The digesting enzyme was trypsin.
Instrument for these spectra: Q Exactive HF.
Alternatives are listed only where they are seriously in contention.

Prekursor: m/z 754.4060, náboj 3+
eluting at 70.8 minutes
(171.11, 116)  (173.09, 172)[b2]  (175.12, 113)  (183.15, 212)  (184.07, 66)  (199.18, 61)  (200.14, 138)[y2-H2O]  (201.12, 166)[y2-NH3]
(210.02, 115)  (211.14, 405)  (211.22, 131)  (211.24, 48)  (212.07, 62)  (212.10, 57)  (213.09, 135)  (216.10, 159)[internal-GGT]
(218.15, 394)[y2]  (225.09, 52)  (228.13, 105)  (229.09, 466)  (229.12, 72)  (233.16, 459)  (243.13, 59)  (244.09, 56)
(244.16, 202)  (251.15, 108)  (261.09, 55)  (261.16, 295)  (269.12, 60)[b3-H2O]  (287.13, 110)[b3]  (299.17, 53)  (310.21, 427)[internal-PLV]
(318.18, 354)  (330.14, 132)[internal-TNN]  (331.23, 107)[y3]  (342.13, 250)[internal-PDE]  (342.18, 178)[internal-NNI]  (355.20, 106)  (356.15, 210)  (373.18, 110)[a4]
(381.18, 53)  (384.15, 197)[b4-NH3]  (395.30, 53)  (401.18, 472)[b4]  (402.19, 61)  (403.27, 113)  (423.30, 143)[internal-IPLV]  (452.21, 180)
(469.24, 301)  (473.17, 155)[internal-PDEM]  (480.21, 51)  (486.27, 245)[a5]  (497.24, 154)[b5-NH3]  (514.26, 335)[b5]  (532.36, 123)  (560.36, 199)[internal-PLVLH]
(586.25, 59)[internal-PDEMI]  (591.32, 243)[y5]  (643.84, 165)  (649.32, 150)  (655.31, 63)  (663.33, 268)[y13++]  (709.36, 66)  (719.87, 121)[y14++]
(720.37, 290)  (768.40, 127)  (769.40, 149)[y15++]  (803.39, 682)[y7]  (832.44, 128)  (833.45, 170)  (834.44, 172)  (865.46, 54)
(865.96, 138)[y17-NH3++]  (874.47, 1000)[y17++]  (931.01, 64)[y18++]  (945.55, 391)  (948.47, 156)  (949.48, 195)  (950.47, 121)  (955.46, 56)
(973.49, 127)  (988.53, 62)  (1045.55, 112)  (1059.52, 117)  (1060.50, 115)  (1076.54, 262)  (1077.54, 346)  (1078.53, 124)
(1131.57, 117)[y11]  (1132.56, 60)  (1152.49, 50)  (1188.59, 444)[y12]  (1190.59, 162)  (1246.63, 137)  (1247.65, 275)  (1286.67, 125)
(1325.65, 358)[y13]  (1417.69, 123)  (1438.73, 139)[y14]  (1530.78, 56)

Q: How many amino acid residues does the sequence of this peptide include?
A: The peptide has 22 residues.

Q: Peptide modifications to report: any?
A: No, none to report.

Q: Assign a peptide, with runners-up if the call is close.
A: {"ATNNIPLVLHGGTGIPDEMIAK": "99%"}

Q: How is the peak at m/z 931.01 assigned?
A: Ion: y18++. m/z: 931.01. Corresponds to the last 18 residues (IPLVLHGGTGIPDEMIAK), charge 2+.